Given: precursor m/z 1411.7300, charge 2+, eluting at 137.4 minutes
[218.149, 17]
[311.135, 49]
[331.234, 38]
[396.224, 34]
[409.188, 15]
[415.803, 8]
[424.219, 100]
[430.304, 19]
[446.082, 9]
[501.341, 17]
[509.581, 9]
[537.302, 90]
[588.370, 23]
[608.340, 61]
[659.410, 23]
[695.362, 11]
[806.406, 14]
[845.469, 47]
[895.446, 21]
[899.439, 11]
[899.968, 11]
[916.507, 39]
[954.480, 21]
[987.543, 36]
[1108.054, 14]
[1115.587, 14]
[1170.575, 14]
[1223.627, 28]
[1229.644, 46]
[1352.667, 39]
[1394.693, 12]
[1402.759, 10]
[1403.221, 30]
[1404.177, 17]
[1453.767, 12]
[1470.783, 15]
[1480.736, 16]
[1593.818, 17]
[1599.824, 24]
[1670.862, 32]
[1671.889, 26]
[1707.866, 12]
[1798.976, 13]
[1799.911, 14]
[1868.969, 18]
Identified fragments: y2 at 218.149 | y3 at 331.234 | y4 at 430.304 | y5 at 501.341 | y6 at 588.370 | y7 at 659.410 | y9 at 845.469 | y10 at 916.507 | y11 at 987.543 | y12 at 1115.587 | y13 at 1229.644 | y15 at 1470.783 | y16 at 1599.824 | y17 at 1670.862 | y18 at 1798.976 | y22++ at 1108.054 | b3 at 311.135 | b4 at 424.219 | b5 at 537.302 | b6 at 608.340 | b7 at 695.362 | b9 at 895.446 | b12 at 1223.627 | b13 at 1352.667 | b14 at 1480.736 | b15 at 1593.818 | b16 at 1707.866 | y15-NH3 at 1453.767 | b8-H2O at 806.406 | a4 at 396.224 | p-NH3++ at 1403.221
Peptide candidates:
1. [Gln->pyro-Glu]-QAQILASEAEKAEQINQAAGEASAVLAK | near certain, 99%
Modified residues: cyclisation to pyroglutamate on the N-terminus | Formula: C120H200N34O44 | Theoretical neutral mass: 2821.4458 Da | Precursor error: -0.1 ppm | Share of listed intensity explained: 83% | Backbone bonds with an ion: 22 of 27 | Protein: Stomatin-like protein 2, mitochondrial (STOML2, Q9UJZ1) | Position in protein: 223-250 | Protein's organism: Homo sapiens | Precursor neutral mass: 2821.445 Da

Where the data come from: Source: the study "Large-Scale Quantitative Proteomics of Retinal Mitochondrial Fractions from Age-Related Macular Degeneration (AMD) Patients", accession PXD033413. The sample was taken from Homo sapiens. Experimental condition: material: retinal pigment epithelium, organelle-enriched fraction; clinical group: no AMD (Minnesota Grading System stage 1). Digest: trypsin. The mass spectrometer was Orbitrap Fusion Lumos.